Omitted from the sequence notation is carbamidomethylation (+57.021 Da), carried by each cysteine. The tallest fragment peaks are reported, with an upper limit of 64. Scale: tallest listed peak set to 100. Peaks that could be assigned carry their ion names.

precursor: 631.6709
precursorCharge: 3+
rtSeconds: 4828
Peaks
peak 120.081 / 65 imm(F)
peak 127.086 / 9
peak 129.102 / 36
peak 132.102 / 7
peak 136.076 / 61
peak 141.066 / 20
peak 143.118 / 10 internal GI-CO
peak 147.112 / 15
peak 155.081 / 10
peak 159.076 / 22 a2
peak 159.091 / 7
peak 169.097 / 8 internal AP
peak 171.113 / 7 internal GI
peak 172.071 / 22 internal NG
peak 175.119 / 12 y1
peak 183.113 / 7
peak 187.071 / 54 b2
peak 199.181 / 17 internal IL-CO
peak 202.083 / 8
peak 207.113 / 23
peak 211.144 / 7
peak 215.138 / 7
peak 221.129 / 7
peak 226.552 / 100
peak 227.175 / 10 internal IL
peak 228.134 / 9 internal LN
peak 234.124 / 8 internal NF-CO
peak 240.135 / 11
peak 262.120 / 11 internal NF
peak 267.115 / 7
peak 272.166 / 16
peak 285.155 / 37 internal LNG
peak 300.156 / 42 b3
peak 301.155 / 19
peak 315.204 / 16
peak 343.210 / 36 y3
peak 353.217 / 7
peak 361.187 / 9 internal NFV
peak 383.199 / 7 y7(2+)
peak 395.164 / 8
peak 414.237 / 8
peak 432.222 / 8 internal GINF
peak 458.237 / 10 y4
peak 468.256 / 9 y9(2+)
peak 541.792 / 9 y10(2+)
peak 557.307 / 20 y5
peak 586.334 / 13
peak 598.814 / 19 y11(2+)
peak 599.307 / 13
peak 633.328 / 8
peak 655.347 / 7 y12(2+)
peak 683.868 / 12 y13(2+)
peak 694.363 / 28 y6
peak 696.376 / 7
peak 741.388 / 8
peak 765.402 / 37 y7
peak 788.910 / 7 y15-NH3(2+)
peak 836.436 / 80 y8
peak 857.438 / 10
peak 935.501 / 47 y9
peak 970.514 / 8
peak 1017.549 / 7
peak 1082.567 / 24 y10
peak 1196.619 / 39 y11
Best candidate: GEILNGINFVAAHVDAPR
Match confidence: 99%
Bond coverage: 14 of 17
Protein's organism: Fervidobacterium pennivorans
Precursor neutral mass: 1891.991 Da
Peptide ends: one end was not made by the enzyme
Order not shown by the fragments: G1-E2, L4-N5, A16-P17

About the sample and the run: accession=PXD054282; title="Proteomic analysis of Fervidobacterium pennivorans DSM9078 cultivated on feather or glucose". Origin (species): Fervidobacterium pennivorans DSM 9078. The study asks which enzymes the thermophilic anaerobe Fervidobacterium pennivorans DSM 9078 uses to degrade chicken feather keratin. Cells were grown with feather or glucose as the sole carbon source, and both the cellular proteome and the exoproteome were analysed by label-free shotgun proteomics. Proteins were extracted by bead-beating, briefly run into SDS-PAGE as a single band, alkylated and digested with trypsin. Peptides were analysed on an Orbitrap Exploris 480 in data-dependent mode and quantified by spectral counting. Conditions of this sample: strain: DSM 9078; genome: CP003260. Enzymatic digestion was performed using trypsin. Measurements were performed with Orbitrap Exploris 480 as the instrument.